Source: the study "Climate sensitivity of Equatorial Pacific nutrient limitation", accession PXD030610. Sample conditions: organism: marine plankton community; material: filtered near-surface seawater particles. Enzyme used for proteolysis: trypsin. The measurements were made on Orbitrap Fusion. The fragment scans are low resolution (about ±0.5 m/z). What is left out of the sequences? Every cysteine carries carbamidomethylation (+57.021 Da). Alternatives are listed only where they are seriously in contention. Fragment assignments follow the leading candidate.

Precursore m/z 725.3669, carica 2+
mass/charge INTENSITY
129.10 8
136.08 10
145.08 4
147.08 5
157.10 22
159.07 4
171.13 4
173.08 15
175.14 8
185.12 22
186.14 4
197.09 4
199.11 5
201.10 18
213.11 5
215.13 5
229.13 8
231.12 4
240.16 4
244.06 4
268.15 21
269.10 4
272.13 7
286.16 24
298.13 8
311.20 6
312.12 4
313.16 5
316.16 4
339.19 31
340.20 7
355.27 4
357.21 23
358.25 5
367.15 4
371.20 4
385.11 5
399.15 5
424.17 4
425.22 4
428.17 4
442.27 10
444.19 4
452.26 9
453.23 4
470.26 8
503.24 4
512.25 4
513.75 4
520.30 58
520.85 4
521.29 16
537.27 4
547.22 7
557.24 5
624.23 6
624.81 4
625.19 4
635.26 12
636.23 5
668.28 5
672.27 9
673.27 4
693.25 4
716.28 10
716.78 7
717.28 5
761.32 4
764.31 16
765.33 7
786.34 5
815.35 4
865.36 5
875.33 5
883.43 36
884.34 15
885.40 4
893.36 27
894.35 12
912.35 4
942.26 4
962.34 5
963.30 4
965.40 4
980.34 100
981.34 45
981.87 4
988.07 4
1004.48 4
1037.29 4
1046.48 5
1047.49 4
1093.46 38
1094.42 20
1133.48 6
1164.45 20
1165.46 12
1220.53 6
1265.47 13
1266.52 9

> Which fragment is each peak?
y1	175.14
y4	520.30
y5	635.26
y6	764.31
y7	893.36
y8	980.34
y9	1093.46
y9++	547.22
y10	1164.45
y11	1265.47
b2	185.12
b3	286.16
b4	357.21
b5	470.26
b6	557.24
b8	815.35
y4-NH3	503.24
y7-H2O	875.33
y8-H2O	962.34
b3-H2O	268.15
b4-H2O	339.19
b5-H2O	452.26
b7-H2O	668.28
b9-H2O	912.35
a5	442.27
a2 or y1-H2O	157.10
precursor-H2O++	716.28
b4 isotope	358.25
y5 isotope	636.23
y6 isotope	765.33
y7 isotope	894.35
y8 isotope	981.34
y9 isotope	1094.42
y10 isotope	1165.46
y11 isotope	1266.52

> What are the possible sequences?
- ALTALSEEDPTFR [0.99]